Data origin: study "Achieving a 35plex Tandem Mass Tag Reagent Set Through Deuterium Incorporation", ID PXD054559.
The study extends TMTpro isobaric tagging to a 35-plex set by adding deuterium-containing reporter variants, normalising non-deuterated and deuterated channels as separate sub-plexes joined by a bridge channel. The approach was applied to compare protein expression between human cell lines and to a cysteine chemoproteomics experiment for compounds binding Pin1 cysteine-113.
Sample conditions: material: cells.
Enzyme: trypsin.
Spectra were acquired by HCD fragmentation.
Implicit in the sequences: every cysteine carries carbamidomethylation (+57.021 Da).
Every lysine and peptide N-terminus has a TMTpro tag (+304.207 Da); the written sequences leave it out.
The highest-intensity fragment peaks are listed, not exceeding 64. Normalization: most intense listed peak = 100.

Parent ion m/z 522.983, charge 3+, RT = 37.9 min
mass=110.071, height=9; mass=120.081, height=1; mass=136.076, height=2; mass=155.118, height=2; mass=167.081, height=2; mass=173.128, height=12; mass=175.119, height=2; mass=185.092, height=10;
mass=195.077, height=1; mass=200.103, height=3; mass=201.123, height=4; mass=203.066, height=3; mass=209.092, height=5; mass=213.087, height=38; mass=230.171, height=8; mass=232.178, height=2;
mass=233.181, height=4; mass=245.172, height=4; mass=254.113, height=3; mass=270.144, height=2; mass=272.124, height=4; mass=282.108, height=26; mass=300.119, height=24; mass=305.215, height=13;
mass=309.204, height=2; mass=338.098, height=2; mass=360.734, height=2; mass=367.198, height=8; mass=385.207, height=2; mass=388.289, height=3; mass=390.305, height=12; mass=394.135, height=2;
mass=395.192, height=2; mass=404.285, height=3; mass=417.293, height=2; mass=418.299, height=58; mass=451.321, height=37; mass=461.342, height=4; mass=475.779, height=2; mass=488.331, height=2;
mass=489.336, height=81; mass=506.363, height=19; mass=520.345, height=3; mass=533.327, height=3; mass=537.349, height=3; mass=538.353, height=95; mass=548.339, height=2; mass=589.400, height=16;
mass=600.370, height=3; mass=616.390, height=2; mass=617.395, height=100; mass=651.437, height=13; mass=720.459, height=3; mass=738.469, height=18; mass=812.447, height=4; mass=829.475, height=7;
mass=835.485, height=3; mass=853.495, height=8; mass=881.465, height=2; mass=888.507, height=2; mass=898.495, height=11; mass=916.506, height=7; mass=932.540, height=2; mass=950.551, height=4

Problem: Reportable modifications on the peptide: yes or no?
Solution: No reportable modification.

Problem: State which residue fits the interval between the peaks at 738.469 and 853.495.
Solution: The match is aspartate (D): gap 115.026, residue mass 115.027.

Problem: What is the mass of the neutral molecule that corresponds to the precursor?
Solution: 1565.927 Da, calculated as (m/z − 1.00728) × 3.

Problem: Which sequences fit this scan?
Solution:
1. LAQPDSLSK (0.99)

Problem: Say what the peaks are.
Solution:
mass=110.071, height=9 [unknown]; mass=120.081, height=1 [unknown]; mass=136.076, height=2 [unknown]; mass=155.118, height=2 [unknown]; mass=167.081, height=2 [unknown]; mass=173.128, height=12 [internal SL-CO]; mass=175.119, height=2 [unknown]; mass=185.092, height=10 [internal PD-CO];
mass=195.077, height=1 [unknown]; mass=200.103, height=3 [internal AQ]; mass=201.123, height=4 [internal SL]; mass=203.066, height=3 [internal DS]; mass=209.092, height=5 [unknown]; mass=213.087, height=38 [internal PD]; mass=230.171, height=8 [unknown]; mass=232.178, height=2 [unknown];
mass=233.181, height=4 [unknown]; mass=245.172, height=4 [unknown]; mass=254.113, height=3 [unknown]; mass=270.144, height=2 [unknown]; mass=272.124, height=4 [unknown]; mass=282.108, height=26 [internal PDS-H2O]; mass=300.119, height=24 [internal PDS]; mass=305.215, height=13 [cleaved tag];
mass=309.204, height=2 [unknown]; mass=338.098, height=2 [unknown]; mass=360.734, height=2 [y4-H2O++]; mass=367.198, height=8 [unknown]; mass=385.207, height=2 [unknown]; mass=388.289, height=3 [unknown]; mass=390.305, height=12 [a1]; mass=394.135, height=2 [unknown];
mass=395.192, height=2 [unknown]; mass=404.285, height=3 [unknown]; mass=417.293, height=2 [unknown]; mass=418.299, height=58 [b1]; mass=451.321, height=37 [y1]; mass=461.342, height=4 [a2]; mass=475.779, height=2 [y6++]; mass=488.331, height=2 [unknown];
mass=489.336, height=81 [b2]; mass=506.363, height=19 [unknown]; mass=520.345, height=3 [y2-H2O]; mass=533.327, height=3 [unknown]; mass=537.349, height=3 [unknown]; mass=538.353, height=95 [y2]; mass=548.339, height=2 [unknown]; mass=589.400, height=16 [a3];
mass=600.370, height=3 [b3-NH3]; mass=616.390, height=2 [unknown]; mass=617.395, height=100 [b3]; mass=651.437, height=13 [y3]; mass=720.459, height=3 [y4-H2O]; mass=738.469, height=18 [y4]; mass=812.447, height=4 [b5-NH3]; mass=829.475, height=7 [b5];
mass=835.485, height=3 [y5-H2O]; mass=853.495, height=8 [y5]; mass=881.465, height=2 [unknown]; mass=888.507, height=2 [a6]; mass=898.495, height=11 [b6-H2O]; mass=916.506, height=7 [b6]; mass=932.540, height=2 [y6-H2O]; mass=950.551, height=4 [y6]

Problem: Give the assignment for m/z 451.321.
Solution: The ion observed at m/z 451.321 is y1. It represents the last residue (K), charge 1+.